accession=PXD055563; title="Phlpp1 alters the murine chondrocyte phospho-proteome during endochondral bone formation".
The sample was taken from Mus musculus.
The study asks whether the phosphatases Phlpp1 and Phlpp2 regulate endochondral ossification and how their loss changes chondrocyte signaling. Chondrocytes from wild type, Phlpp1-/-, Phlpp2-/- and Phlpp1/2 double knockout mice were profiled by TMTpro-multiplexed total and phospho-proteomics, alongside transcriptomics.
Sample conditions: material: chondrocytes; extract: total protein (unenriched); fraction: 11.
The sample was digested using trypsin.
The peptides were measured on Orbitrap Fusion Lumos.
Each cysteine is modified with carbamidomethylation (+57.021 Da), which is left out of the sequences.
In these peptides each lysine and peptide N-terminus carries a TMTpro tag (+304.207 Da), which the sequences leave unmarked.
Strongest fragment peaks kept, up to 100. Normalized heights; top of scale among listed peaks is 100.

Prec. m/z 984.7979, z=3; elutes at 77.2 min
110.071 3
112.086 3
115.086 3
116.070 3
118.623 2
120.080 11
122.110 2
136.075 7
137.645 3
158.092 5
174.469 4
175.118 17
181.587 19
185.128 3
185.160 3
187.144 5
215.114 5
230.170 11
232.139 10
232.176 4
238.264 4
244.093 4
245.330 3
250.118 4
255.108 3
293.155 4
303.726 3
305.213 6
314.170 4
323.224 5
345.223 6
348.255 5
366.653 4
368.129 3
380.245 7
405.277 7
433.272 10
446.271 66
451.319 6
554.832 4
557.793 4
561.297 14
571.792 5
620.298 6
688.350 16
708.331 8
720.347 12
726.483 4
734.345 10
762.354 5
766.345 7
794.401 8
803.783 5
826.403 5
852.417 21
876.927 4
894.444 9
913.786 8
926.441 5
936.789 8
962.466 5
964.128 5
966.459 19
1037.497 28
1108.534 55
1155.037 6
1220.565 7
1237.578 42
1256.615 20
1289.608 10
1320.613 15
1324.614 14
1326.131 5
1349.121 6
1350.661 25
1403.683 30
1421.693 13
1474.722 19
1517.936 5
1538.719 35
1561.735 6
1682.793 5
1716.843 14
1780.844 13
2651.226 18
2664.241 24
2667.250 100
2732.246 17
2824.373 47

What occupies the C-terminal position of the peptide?
Arginine, written R.

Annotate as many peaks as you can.
y1 +R	175.118
y2 +G	232.139
y3 +I	345.223
y4 +T	446.271
y5 +D	561.297
y7 +YQ	852.417
y8 +N	966.459
y9 +A	1037.497
y10 +A	1108.534
y11 +E	1237.578
y12 +L	1350.661
y13 +A	1421.693
y15 +NF	1682.793
b1 +Q	433.272
b9 2+	766.345
y1-NH3	158.092
y2-NH3	215.114
y13-H2O	1403.683
b8-CH4SO	1320.613
b10-CH4SO	1538.719
b12-CH4SO	1780.844
a1	405.277
int(ALE)	314.170
imm. R-NH3	112.086
imm. F	120.080
imm. Y	136.075
intact tag	305.213

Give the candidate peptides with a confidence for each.
QM[Oxidation]REM[Oxidation]EENFALEAANYQDTIGR
Confidence in the match: 0.99

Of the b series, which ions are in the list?
b1 and b9.

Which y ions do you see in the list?
y1, y2, y3, y4, y5, y7, y8, y9, y10, y11, y12, y13 and y15.

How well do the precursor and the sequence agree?
The deviation from the calculated m/z of 984.7977 is +0.2 ppm.

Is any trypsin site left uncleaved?
The chain stayed uncut after R3, which makes 1.